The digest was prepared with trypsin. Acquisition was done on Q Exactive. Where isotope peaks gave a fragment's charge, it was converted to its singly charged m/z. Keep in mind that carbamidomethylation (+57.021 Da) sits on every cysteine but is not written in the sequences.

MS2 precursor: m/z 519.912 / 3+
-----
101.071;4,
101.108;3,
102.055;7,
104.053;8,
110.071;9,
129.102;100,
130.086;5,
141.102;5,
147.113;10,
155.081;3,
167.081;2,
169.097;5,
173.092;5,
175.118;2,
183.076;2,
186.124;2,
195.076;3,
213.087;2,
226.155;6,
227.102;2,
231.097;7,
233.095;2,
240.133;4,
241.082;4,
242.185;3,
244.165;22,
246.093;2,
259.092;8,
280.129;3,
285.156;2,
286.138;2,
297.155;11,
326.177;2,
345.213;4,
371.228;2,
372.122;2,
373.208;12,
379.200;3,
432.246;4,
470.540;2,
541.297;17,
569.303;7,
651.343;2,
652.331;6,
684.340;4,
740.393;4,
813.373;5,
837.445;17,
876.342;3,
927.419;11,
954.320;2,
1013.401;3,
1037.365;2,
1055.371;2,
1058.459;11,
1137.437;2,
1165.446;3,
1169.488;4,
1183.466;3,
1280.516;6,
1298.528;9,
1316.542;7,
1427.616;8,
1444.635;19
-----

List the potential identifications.
IKEEMNEDHSTPK
Estimated confidence: very high, 99%

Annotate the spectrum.
101.108 immonium K, 102.055 immonium E, 104.053 immonium M, 110.071 immonium H, 129.102 y1-H2O, 130.086 y1-NH3, 147.113 y1, 226.155 y2-H2O, 242.185 b2, 244.165 y2, 285.156 y5++, 286.138 int STP, 345.213 y3, 371.228 b3, 432.246 y4, 569.303 y5, 813.373 y7, 927.419 y8, 1058.459 y9, 1169.488 y10-H2O, 1298.528 y11-H2O, 1316.542 y11, 1427.616 y12-NH3, 1444.635 y12

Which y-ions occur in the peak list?
y1, y2, y3, y4, y5, y7, y8, y9, y11 and y12.

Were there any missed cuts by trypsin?
1, on the C-terminal side of K2.

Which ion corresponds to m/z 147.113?
Peak at m/z 147.113, assigned y1: the last residue (K), charge 1+.